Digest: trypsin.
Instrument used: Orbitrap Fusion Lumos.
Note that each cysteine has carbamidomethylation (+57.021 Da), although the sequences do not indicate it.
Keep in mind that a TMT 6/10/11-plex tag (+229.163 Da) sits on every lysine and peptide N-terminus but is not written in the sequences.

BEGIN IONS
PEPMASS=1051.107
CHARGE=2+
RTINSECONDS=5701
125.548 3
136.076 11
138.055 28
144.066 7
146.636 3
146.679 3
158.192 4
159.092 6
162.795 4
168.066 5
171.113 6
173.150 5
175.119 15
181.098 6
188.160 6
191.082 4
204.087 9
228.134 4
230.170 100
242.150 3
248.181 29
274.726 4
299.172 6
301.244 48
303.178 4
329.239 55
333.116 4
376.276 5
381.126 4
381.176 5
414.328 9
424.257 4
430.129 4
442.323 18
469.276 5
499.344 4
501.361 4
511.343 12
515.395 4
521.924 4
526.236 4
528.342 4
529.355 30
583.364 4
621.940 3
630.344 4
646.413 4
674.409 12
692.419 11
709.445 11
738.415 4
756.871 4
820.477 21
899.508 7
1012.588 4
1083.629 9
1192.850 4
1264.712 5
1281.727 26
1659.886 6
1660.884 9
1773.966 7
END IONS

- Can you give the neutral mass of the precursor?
  2100.199 Da = 2 × (m/z − 1.00728).

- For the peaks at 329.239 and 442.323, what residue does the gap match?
  Gap 113.084: leucine or isoleucine (L/I), residue mass 113.084.

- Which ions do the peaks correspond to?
  y1 175.119 | y2 303.178 | y8 899.508 | y9 1012.588 | y10 1083.629 | y12 1281.727 | y15 1659.886 | b1 329.239 | b2 442.323 | b3 529.355 | b4 692.419 | b5 820.477 | y12-17 1264.712 | b3-18 511.343 | b4-18 674.409 | a1 301.244 | a2 414.328 | a3 501.361 | internal-LG 171.113 | internal-LGG 228.134 | internal-LQ 242.150 | internal-GLQ 299.172 | immonium Y 136.076 | tag ion 230.170 | y15 iso1 1660.884

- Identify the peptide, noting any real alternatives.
  VISYQPTALGGLQLQQR, 0.99